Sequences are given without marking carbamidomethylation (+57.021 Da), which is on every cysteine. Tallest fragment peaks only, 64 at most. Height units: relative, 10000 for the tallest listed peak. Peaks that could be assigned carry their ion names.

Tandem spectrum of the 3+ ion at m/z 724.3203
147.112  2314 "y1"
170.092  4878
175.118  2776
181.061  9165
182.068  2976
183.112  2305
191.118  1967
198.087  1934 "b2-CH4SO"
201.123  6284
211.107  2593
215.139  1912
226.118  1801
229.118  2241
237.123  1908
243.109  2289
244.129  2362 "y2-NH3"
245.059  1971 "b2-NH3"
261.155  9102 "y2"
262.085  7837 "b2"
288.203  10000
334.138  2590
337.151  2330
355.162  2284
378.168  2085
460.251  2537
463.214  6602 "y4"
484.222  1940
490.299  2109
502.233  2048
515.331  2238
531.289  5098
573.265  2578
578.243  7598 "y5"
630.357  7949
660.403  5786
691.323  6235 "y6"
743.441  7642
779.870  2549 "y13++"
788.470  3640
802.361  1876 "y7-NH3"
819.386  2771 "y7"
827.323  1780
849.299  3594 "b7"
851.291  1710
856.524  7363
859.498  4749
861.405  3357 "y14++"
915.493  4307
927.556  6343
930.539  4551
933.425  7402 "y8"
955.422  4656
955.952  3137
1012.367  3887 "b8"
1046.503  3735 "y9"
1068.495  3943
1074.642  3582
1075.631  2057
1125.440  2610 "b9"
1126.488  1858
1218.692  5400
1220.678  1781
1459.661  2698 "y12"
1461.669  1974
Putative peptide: NM[Oxidation]STYVDYIINQIDSDNK and a sodium ion in place of a proton (+21.982 Da), position not fixed by the fragments
Confidence in the match: 0.90
Protein match: Outer membrane porin F (ompF, P02931)
Protein positions: 328-345
Organism: Escherichia coli
Measured neutral mass: 2169.939 Da

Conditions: Digestion was done with trypsin. The method of fragmentation was HCD.